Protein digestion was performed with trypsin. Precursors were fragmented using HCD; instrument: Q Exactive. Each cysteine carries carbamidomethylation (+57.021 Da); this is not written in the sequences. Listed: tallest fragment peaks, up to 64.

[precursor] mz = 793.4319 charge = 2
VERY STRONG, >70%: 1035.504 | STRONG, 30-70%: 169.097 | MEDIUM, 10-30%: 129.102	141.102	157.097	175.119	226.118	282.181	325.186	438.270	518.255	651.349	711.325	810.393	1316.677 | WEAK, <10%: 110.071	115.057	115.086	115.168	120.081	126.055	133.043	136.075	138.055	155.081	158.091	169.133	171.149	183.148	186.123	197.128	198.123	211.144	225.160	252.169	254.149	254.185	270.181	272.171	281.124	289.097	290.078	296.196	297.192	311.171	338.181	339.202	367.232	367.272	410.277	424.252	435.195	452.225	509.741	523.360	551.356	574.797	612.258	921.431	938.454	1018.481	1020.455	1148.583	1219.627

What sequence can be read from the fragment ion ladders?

The 2+ precursor at m/z 793.4319 corresponds to a neutral mass of 1584.849 Da.

y series, C-terminal end first, starting from the mass of water plus a proton (19.018):
y1 175.119: +156.101 = R
y2 338.181: +163.062 = Y
y3 452.225: +114.044 = N
y4 612.258: +160.033 = C(+57.02)
y5 711.325: +99.067 = V
y6 810.393: +99.068 = V
y7 938.454: +128.061 = Q
y8 1035.504: +97.050 = P
y9 1148.583: +113.079 = L/I
y10 1219.627: +71.044 = A
y11 1316.677: +97.050 = P
Whole peptide (MH+) minus the last y ion: 269.18 = maybe L/I + R; order not shown

From the N-terminus, the b series, with one proton (1.007) as its origin:
b 157.097: +156.090 = maybe R, or G + V; order not shown
b 270.181: +113.084 = L/I
b 367.232: +97.051 = P
b 438.270: +71.038 = A
b 551.356: +113.086 = L/I

Result: <gap 156.090>LPALPQVVCNYR, incomplete where a mass is shown. Read L as L or I.

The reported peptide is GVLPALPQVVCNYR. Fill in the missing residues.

The gap of 156.090 is GV, calculated 156.090.
Its calculated mass is 1584.845 Da, and the precursor gives 1584.849.

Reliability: 0.99
Assigned peaks: 129.102 (a2); 133.043 (immonium C(cam)); 136.075 (immonium Y); 141.102 (int(PA-CO)); 157.097 (b2); 158.091 (y1-NH3); 169.097 (int(PA)); 175.119 (y1); 183.148 (int(LP-CO)); 198.123 (int(PQ-CO)); 211.144 (int(LP)); 226.118 (int(PQ)); 252.169 (b3-H2O); 270.181 (b3); 282.181 (int(LPA)); 325.186 (int(PQV)); 338.181 (y2); 339.202 (int(LPQ)); 367.232 (b4); 410.277 (a5); 424.252 (int(PQVV)); 435.195 (y3-NH3); 438.270 (b5); 452.225 (y3); 509.741 (y8-NH3^2); 518.255 (y8^2); 523.360 (a6); 551.356 (b6); 574.797 (y9^2); 612.258 (y4); 711.325 (y5); 810.393 (y6); 921.431 (y7-NH3); 938.454 (y7); 1018.481 (y8-NH3); 1035.504 (y8); 1148.583 (y9); 1219.627 (y10); 1316.677 (y11)